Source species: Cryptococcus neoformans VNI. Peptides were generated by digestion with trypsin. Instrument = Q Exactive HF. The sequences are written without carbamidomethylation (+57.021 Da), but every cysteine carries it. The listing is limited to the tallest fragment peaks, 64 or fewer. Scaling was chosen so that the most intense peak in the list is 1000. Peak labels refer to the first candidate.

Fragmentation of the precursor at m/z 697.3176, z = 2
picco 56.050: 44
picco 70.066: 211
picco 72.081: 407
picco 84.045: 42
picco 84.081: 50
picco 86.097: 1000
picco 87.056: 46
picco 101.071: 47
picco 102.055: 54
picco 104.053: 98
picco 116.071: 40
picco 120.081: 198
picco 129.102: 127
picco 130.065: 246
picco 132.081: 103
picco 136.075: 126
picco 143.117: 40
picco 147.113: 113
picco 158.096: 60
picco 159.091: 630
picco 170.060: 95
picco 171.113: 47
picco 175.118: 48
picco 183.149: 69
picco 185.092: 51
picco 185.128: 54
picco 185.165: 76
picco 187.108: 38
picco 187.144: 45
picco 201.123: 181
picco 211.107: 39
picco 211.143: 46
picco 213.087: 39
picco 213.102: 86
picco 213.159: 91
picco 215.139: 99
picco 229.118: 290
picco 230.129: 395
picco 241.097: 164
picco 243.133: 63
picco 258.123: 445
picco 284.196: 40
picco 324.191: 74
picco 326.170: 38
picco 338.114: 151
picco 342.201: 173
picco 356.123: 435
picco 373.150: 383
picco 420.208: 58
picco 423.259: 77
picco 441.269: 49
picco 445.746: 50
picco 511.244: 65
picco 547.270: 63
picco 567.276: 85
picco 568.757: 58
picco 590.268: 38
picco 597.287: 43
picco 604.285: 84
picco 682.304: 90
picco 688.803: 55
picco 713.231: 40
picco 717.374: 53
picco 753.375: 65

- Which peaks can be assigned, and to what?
  147.113 → y1 +K
420.208 → y4 +GSE
567.276 → y5 +F
682.304 → y6 +D
511.244 → y9^2+ +PLE
568.757 → y10^2+ +D
258.123 → b2 +WA
373.150 → b3 +D
129.102 → y1-18
230.129 → a2
688.803 → parent-17^2+
183.149 → int(PL-28)
185.092 → int(DP-28)
211.143 → int(PL)
213.087 → int(DP)
215.139 → int(LE-28)
243.133 → int(LE)
326.170 → int(DPL)
70.066 → imm. P
84.045 → imm. E-18
84.081 → imm. K-17
86.097 → imm. L/I
102.055 → imm. E
120.081 → imm. F
159.091 → imm. W

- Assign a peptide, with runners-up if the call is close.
  WADPLEDFGSEK - 0.99

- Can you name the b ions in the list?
  b2 and b3.

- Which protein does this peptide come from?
  Serine/threonine-protein phosphatase 2B catalytic subunit A1 (CNA1, O42773), residues 262 to 273.